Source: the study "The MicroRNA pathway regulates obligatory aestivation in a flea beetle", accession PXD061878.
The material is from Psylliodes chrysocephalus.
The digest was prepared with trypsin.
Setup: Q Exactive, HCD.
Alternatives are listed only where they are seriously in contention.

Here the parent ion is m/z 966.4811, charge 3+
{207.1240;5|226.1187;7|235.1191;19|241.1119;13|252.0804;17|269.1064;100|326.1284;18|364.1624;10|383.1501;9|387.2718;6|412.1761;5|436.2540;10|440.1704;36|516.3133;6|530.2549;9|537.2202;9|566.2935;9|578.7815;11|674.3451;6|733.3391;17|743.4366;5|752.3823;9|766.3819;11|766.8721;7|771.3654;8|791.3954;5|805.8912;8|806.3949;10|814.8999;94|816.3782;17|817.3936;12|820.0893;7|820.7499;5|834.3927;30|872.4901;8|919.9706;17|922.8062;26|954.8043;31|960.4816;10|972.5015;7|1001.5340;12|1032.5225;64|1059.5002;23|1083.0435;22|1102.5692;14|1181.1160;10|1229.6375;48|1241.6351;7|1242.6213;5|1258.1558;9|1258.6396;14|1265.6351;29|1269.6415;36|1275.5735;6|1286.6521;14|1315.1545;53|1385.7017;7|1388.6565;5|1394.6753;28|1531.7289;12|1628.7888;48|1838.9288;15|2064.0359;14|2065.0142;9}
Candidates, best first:
#1 MHGGGPPVTPGAPIPHEYTEENIELVR, near certain, 99%
Mods: none; Formula: C128H197N35O40S; Calculated monoisotopic mass: 2896.4178 Da; Cleavages seen: 19 of 26; Organism: Psylliodes chrysocephalus; Neutral mass: 2896.421 Da
Annotated peaks: internal PH-CO = 207.12; internal PGA = 226.12; internal PH = 235.12; a2 = 241.11; b2 = 269.11; b3 = 326.13; internal PHE = 364.16; b4 = 383.15; y3 = 387.27; a5 = 412.18; internal PGAPI = 436.25; b5 = 440.17; y4 = 516.31; b12++ = 530.25; b6 = 537.22; b13++ = 578.78; b8 = 733.34; y6 = 743.44; b16++ = 752.38; y12++ = 766.38; y13-H2O++ = 805.89; y13-NH3++ = 806.39; y13++ = 814.90; b9-H2O = 816.38; b9 = 834.39; y7 = 872.49; y15++ = 919.97; parent-H2O+++ = 960.48; y8 = 1001.53; y18++ = 1032.52; b12 = 1059.50; y19++ = 1083.04; y9 = 1102.57; y21++ = 1181.12; y22++ = 1229.64; y23++ = 1258.16; y10 = 1265.64; b14 = 1269.64; y24++ = 1286.65; y25++ = 1315.15; y11 = 1394.68; y12 = 1531.73; y13 = 1628.79; y15 = 1838.93; y18 = 2064.04